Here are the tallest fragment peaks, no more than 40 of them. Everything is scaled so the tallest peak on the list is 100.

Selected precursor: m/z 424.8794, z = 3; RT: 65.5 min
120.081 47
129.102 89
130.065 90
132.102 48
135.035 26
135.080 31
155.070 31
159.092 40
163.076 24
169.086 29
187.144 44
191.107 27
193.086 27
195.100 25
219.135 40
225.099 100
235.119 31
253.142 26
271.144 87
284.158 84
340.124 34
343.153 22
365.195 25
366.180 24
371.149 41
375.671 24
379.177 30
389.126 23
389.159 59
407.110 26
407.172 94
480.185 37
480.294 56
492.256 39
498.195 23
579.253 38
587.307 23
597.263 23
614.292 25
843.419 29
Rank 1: SHDASVKEWTI (prob. 0.99)
PTMs: none
Precursor error: +1.4 ppm
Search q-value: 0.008
Taxon: Homo sapiens
Ion assignments:
120.081 47 ?
129.102 89 ?
130.065 90 ?
132.102 48 y1
135.035 26 ?
135.080 31 ?
155.070 31 ?
159.092 40 Imm-W
163.076 24 ?
169.086 29 ?
187.144 44 ?
191.107 27 ?
193.086 27 ?
195.100 25 ?
219.135 40 ?
225.099 100 b2
235.119 31 ?
253.142 26 ?
271.144 87 ?
284.158 84 ?
340.124 34 b3
343.153 22 ?
365.195 25 ?
366.180 24 ?
371.149 41 ?
375.671 24 ?
379.177 30 ?
389.126 23 ?
389.159 59 ?
407.110 26 ?
407.172 94 ?
480.185 37 b5-H2O
480.294 56 ?
492.256 39 ?
498.195 23 b5
579.253 38 b6-H2O
587.307 23 ?
597.263 23 b6
614.292 25 ?
843.419 29 ?

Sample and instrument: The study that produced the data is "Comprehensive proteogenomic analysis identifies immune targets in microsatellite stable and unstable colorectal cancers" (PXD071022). Derived from Homo sapiens. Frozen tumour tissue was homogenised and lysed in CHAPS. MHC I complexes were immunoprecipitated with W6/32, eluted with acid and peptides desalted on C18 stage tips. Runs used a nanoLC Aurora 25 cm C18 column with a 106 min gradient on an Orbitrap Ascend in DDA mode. The sample: material: primary tumor tissue (colon); clinical group: colorectal adenocarcinoma; extract: HLA class I peptides (W6/32 immunoprecipitation). Enzyme: none (no digestion step). The measurements were made on Orbitrap Ascend.